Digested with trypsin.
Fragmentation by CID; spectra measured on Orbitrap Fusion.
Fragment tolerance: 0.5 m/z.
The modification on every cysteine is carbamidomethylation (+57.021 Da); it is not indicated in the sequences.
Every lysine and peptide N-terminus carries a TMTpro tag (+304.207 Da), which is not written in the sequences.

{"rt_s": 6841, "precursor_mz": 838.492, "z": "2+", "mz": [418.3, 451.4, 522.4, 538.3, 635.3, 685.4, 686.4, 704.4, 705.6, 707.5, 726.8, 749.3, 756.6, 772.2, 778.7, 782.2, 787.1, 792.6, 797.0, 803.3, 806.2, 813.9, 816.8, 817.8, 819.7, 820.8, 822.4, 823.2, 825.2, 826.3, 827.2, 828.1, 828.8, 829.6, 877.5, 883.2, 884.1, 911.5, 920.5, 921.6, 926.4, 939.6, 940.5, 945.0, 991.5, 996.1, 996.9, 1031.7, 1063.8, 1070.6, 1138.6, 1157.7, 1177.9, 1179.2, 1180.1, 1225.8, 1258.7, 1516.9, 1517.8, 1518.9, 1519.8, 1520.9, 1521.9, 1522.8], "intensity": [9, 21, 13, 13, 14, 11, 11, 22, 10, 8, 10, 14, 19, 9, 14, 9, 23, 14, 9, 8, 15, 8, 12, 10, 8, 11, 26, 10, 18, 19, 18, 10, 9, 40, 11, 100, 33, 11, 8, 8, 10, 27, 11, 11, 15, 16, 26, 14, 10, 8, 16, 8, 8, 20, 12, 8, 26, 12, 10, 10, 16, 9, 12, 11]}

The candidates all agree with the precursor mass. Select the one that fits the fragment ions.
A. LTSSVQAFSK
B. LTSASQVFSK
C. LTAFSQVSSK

Best fit: A
b and y ions that find a matching peak: 14 for A, 10 for B and 8 for C.

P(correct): 0.99
Labelled peaks: 418.3 (b1), 451.4 (y1), 538.3 (y2), 685.4 (y3), 756.6 (y4), 792.6 (b5), 829.6 (prec-H2O(2+)), 920.5 (b6), 991.5 (b7), 1070.6 (y7), 1138.6 (b8), 1157.7 (y8), 1225.8 (b9), 1258.7 (y9)